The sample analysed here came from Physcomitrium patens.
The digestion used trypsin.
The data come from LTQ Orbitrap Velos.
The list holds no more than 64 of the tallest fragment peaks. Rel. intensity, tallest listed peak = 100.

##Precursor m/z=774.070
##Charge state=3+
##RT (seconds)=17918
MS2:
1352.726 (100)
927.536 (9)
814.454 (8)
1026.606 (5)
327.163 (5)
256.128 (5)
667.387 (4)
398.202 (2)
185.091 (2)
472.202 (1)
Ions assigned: 667.387 -> y5; 814.454 -> y6 +F; 927.536 -> y7 +L; 1026.606 -> y8 +V; 1352.726 -> y11 +PND; 185.091 -> b2 +[Acetyl]-AA; 256.128 -> b3 +A; 327.163 -> b4 +A; 398.202 -> b5 +A; 472.202 -> internal-NLED
Match: [Acetyl]-AAAAANLEDVPNDVLFHELLR - good
Modifications: acetylation on the N-terminus
Molecular formula: C103H162N28O33
Intensity explained: 100%
Protein match: adenylate kinase (LOC112288193, A9SB18)
Position in protein: 2-22
Residues whose order the peaks leave open: A1-A2, N6-V10, P11-D13, H17-R21